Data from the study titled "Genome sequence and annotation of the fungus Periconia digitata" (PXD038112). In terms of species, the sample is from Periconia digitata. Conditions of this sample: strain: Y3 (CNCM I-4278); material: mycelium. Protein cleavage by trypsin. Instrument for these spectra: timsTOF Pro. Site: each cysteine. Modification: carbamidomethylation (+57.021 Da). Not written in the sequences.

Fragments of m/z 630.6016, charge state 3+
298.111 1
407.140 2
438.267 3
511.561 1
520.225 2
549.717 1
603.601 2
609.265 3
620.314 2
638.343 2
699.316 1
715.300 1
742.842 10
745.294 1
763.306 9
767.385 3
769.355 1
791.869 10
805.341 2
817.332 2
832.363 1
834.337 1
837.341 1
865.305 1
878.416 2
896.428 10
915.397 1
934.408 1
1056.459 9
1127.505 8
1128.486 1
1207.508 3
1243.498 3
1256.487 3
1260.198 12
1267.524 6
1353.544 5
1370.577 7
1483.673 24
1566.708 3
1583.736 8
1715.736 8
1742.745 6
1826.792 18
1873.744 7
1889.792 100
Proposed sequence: M(+15.99)CVLNEACEEEAYKK
How sure: 99%
Share of listed intensity explained: 66%
Backbone bonds with an ion: 10 of 14
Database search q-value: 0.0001
Protein's organism: Periconia digitata
Interpreted peaks:
- 407.14: b3
- 438.27: y3
- 520.23: b4
- 638.34: y5
- 745.29: b6-H2O
- 763.31: b6
- 767.39: y6
- 791.87: y13++
- 817.33: b7-NH3
- 834.34: b7
- 878.42: y7-H2O
- 896.43: y7
- 1056.46: y8
- 1127.51: y9
- 1353.54: y11-NH3
- 1370.58: y11
- 1483.67: y12
- 1742.75: y14
- 1889.79: p